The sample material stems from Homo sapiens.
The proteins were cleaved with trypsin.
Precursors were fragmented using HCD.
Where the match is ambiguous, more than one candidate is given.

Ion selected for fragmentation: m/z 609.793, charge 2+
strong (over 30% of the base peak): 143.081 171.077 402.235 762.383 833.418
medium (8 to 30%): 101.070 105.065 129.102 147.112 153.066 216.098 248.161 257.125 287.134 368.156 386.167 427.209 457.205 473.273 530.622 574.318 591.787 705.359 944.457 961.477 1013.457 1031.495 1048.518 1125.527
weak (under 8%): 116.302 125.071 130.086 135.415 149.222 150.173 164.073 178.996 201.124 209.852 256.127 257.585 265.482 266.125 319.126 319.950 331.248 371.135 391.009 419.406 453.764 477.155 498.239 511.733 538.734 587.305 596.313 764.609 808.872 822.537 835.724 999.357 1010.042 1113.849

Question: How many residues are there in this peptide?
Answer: Length: 13 residues.

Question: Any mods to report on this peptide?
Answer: Yes. Reportable: acetylation on the N-terminus.

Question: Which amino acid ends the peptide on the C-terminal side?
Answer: The residue is lysine (K).

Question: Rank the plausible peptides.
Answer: [Acetyl]-GASQAGMTAPGTK (99%)

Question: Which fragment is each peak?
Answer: {"immonium Q": 101.07, "y1-H2O": 129.10, "y1-NH3": 130.09, "a2": 143.08, "y1": 147.11, "b2-H2O": 153.07, "b2": 171.08, "internal SQ": 216.10, "y2": 248.16, "internal QAG": 257.13, "internal ASQ": 287.13, "b4-H2O": 368.16, "b4": 386.17, "y4": 402.24, "b5": 457.21, "y5": 473.27, "y6": 574.32, "y7": 705.36, "y8": 762.38, "y9": 833.42, "y10-NH3": 944.46, "y10": 961.48, "y11": 1048.52}

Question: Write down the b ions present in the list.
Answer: b2, b4 and b5.